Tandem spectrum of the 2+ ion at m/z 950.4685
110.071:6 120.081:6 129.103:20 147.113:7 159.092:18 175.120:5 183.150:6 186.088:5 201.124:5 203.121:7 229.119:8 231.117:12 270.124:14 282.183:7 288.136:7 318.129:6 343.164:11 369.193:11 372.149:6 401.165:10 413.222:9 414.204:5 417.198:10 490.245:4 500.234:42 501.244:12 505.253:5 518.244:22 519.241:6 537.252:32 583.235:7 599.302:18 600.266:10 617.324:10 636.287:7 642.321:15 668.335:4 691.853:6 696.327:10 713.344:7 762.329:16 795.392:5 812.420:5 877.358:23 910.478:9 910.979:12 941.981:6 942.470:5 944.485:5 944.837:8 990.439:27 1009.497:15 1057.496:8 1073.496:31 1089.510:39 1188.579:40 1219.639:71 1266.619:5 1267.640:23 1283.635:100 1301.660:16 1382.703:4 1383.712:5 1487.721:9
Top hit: VMWTVPLPGQM(ox)GFHQR (confidence 0.90)
Mods: oxidation on M11; Formula: C86H130N24O21S2; Share of listed intensity explained: 48%; Bond coverage: 6 of 15; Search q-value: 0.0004; Precursor neutral mass: 1898.922 Da; Stretches of unproven order: V1-M2, P6-L7, P8-Q15
Peak identities: 110.071 [Imm-H] | 120.081 [Imm-F] | 159.092 [Imm-W] | 175.120 [y1] | 203.121 [a2] | 231.117 [b2] | 417.198 [b3] | 500.234 [b4-H2O] | 505.253 [y9-CH4SO²⁺] | 518.244 [b4] | 537.252 [y9²⁺] | 599.302 [b5-H2O] | 642.321 [y11²⁺] | 691.853 [y12²⁺] | 1009.497 [y9-CH4SO] | 1073.496 [y9] | 1219.639 [y11-CH4SO] | 1266.619 [y11-NH3] | 1283.635 [y11] | 1382.703 [y12] | 1383.712 [y12+i]

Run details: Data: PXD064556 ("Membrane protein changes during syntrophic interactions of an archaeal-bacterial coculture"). The study's record names Nitratidesulfovibrio vulgaris str. Hildenborough and Methanococcus maripaludis S2. The sample: treatment: monoculture; material: whole cells; medium: CCMA medium, anaerobic, 37 °C; time: stationary phase. Digested with trypsin. Mass spectrometer: Orbitrap Exploris 480. Fragmentation method: HCD.